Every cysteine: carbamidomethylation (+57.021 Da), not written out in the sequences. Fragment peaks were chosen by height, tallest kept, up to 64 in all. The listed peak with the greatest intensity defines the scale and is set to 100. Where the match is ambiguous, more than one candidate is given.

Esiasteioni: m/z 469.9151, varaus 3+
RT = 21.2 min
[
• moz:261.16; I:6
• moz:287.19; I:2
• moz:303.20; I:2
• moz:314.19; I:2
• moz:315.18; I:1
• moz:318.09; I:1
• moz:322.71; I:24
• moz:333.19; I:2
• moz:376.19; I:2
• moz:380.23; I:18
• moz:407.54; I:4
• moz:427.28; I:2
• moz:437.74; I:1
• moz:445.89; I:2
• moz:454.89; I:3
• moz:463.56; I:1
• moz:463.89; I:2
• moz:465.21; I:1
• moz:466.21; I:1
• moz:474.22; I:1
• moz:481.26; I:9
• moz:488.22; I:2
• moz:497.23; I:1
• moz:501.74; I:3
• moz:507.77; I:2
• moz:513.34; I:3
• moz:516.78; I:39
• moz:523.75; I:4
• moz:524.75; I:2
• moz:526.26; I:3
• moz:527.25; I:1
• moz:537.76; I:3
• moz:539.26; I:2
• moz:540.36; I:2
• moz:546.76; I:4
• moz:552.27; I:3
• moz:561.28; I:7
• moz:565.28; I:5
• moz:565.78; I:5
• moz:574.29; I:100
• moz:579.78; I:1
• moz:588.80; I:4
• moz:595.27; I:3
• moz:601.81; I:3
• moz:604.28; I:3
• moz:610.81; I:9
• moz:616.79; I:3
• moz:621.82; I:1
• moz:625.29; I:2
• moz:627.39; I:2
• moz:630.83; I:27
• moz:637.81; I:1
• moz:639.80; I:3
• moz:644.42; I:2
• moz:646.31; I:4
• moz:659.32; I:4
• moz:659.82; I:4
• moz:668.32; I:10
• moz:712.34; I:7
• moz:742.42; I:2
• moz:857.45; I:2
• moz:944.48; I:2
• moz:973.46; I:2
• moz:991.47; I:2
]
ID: FLDASDDSLIRR
Posterior probability: 0.90
Other possibilities: -
PTMs: none; Chemical formula: C60H98N18O21; Precursor error: +5.7 ppm; Intensity explained: 67%; Bonds covered: 7 of 11; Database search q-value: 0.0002; Taxon: Myxococcus xanthus; Peptide ends: one end was not made by the enzyme
Assignments:
  261.16 b2
  314.19 y2-NH3
  318.09 internal SDD
  322.71 y5++
  376.19 b3
  380.23 y6++
  427.28 y3-NH3
  437.74 y7++
  481.26 y8++
  507.77 y9-H2O++
  516.78 y9++
  540.36 y4-NH3
  565.28 y10-H2O++
  565.78 y10-NH3++
  574.29 y10++
  621.82 y11-H2O++
  627.39 y5-NH3
  630.83 y11++
  644.42 y5
  742.42 y6-NH3
  857.45 y7-NH3
  944.48 y8-NH3

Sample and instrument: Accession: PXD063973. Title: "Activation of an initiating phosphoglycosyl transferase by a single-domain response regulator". Origin (species): Myxococcus xanthus DK 1622. Experimental condition: strain: DK1622 background; material: cells. Proteolysis was carried out with trypsin. Run on Orbitrap Exploris 480, fragmented with HCD.